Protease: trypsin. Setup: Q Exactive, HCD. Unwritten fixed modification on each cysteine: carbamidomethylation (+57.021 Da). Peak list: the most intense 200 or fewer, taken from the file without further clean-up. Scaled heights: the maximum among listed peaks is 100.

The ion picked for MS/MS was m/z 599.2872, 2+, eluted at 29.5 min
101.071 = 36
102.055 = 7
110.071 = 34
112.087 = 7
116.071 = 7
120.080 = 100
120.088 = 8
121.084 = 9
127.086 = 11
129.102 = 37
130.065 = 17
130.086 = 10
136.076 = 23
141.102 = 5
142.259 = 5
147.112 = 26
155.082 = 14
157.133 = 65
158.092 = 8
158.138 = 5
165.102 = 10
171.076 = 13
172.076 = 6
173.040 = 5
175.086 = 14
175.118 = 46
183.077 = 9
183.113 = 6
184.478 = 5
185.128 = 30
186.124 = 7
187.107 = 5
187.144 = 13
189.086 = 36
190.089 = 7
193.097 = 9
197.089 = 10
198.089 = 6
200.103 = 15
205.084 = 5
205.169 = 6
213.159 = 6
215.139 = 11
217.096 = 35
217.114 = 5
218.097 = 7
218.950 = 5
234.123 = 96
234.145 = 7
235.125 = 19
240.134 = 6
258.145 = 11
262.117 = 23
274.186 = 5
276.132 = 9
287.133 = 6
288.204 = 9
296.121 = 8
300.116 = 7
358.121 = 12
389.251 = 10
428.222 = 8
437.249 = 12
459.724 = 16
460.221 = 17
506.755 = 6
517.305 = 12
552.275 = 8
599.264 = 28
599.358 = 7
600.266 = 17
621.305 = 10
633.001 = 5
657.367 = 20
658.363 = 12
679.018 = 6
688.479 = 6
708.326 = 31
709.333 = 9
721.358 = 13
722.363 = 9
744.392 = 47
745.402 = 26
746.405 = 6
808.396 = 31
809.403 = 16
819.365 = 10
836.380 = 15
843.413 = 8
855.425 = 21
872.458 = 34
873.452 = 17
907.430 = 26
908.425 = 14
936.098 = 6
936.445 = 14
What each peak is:
- y1, 175.118
- y2, 288.204
- y3, 389.251
- y4, 517.305
- y6, 721.358
- y7, 808.396
- y8, 936.445
- b2, 262.117
- y1-NH3, 158.092
- y6-CH4SO, 657.367
- y7-CH4SO, 744.392
- y8-CH4SO, 872.458
- y8-H2O++, 459.724
- y8-NH3++, 460.221
- a2, 234.123
- Imm-Q, 101.071
- Imm-R-NH3, 112.087
- Imm-F, 120.080
- Imm-F iso1, 121.084
- a2 iso1, 235.125
- y6 iso1, 722.363
- y7-CH4SO iso1, 745.402
- y7-CH4SO iso2, 746.405
- y7 iso1, 809.403
Interpretation: NFQSGM(ox)QTLR
Probability correct: 99%
Other candidates: none found
Formula: C49H80N16O17S
Error: -0.8 ppm
Explained intensity: 41%
Backbone bonds with an ion: 7 of 9